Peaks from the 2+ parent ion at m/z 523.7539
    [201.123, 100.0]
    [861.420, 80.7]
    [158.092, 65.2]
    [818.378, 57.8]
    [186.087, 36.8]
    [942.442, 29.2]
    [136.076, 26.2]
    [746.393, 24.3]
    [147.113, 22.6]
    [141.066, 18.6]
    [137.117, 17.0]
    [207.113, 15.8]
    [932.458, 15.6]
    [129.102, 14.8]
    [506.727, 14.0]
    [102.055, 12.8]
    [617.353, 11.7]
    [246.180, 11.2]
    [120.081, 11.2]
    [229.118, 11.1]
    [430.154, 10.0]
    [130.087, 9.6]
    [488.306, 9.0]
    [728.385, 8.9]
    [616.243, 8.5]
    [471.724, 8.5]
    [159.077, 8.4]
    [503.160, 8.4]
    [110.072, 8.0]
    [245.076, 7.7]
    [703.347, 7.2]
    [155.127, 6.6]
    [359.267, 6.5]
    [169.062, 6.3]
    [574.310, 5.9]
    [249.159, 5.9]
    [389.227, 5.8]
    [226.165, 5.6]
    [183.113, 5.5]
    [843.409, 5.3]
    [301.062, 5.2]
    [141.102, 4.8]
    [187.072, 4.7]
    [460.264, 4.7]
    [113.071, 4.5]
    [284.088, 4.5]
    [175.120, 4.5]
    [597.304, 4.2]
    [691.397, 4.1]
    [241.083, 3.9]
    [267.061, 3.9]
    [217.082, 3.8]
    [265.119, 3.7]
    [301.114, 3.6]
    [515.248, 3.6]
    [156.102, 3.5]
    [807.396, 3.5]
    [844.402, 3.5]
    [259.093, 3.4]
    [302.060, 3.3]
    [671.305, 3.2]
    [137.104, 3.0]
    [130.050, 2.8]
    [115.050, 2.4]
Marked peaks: 102.055 (imm. E); 129.102 (y1-H2O); 130.087 (y1-NH3); 147.113 (y1); 158.092 (a2); 159.077 (int AD-CO); 169.062 (b2-NH3); 186.087 (b2); 187.072 (int AD); 217.082 (int DQ(deam)-CO); 241.083 (int Q(deam)E-H2O); 245.076 (int DQ(deam)); 246.180 (y2); 259.093 (int Q(deam)E); 284.088 (b3-NH3); 301.114 (b3); 359.267 (y3); 430.154 (b4); 488.306 (y4); 503.160 (int DQ(deam)EE); 617.353 (y5); 728.385 (y6-H2O); 746.393 (y6); 843.409 (y7-H2O); 844.402 (y7-NH3); 861.420 (y7); 932.458 (y8)
ID: NADQ(deam)EELVK
How sure: secure
Calculated mass: 1045.4928 Da
Source protein: Collagen alpha-3(VI) chain (COL6A3, P12111)
Neutral mass: 1045.493 Da
Order not shown by the fragments: none

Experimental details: The origin of the sample is Homo sapiens. Sample details: material: prostate tissue, FFPE radical prostatectomy; extract: whole cell protein extract, FASP digest; method: super-SILAC spike-in, SAX fractionation, Q Exactive. Protease: trypsin. MS/MS fragmentation: HCD.